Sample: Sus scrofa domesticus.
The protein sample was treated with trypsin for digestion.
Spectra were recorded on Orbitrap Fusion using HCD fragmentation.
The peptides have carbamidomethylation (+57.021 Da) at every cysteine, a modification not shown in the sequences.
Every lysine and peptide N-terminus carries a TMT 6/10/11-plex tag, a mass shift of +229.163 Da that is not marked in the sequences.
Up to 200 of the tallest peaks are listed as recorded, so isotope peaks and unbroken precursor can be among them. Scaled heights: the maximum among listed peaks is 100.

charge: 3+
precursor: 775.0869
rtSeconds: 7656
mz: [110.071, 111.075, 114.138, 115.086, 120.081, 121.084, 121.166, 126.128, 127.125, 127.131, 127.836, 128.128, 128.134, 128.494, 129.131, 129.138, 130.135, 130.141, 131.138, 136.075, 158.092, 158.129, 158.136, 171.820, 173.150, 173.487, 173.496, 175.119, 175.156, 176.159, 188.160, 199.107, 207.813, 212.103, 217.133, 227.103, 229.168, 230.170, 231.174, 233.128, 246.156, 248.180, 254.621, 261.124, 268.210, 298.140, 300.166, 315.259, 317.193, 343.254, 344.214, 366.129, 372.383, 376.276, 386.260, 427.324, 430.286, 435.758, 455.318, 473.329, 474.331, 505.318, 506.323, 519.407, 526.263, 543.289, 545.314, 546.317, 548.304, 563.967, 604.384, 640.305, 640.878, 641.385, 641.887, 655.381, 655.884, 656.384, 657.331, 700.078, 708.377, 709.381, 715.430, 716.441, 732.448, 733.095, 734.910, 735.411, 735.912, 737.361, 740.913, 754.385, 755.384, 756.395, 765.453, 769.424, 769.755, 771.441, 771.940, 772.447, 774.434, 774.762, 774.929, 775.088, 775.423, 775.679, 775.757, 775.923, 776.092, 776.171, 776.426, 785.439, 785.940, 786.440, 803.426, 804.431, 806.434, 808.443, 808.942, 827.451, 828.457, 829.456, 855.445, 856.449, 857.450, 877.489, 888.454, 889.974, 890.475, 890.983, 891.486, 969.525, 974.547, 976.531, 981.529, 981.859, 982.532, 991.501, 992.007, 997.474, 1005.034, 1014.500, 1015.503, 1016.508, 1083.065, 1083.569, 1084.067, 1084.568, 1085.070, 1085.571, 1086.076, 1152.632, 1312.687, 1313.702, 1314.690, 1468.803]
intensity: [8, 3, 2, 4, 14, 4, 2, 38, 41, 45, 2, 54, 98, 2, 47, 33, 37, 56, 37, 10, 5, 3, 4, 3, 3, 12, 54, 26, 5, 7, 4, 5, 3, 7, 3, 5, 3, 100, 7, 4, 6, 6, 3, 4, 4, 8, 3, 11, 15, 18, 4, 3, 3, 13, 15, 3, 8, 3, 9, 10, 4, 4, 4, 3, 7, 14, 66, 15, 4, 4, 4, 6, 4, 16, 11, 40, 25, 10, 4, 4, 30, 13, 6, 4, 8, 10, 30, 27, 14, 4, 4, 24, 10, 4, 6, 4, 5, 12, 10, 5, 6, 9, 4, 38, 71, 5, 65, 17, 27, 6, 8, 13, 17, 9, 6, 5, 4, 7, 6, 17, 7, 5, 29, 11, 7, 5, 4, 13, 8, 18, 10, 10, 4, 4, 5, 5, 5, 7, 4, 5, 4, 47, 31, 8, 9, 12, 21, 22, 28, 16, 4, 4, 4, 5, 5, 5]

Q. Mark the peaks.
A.
mz,ion
230.170,tag ion
128.134,reporter
775.423,parent+++ M+1
545.314,b3
775.757,parent+++ M+2
130.141,reporter
128.128,reporter
129.131,reporter
1014.500,y9
127.131,reporter
127.125,reporter
655.381,b7++
126.128,reporter
775.088,parent+++
130.135,reporter
131.138,reporter
129.138,reporter
1015.503,y9 M+1
734.910,y11++
708.377,b4
855.445,b5
735.411,y11++ M+1
776.092,parent+++ M+3
175.119,y1
655.884,b7++ M+1
754.385,y7
890.983,b11++
343.254,b1
785.940,b9++ M+1
827.451,a5
317.193,y3
546.317,b3 M+1
120.081,immonium F
543.289,y5
735.912,y11++ M+2
709.381,b4 M+1
785.439,b9++
889.974,y13++
315.259,a1
856.449,b5 M+1
891.486,b11++ M+1
136.075,immonium Y
656.384,b7++ M+2
755.384,y7 M+1
786.440,b9++ M+2
455.318,internal PK
1016.508,y9 M+2
430.286,b2
890.475,y13++ M+1
298.140,internal PEA
231.174,tag ion M+1
808.443,y12++
212.103,internal PN
526.263,y5-NH3
828.457,a5 M+1
857.450,b5 M+2
808.942,y12++ M+1
715.430,internal PKPY
765.453,internal YFPK
640.305,y6-NH3
246.156,y2
829.456,a5 M+2
997.474,y9-NH3
227.103,internal PE
1468.803,y11
199.107,internal PE-CO
158.092,y1-NH3
261.124,internal PY
737.361,y7-NH3
233.128,internal PY-CO
657.331,y6
121.084,immonium F M+1
300.166,y3-NH3
427.324,internal PK-CO
366.129,internal SDY

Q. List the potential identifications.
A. LSDYFPKPYPNPEAAR
Confidence: 99%
Also possible: none close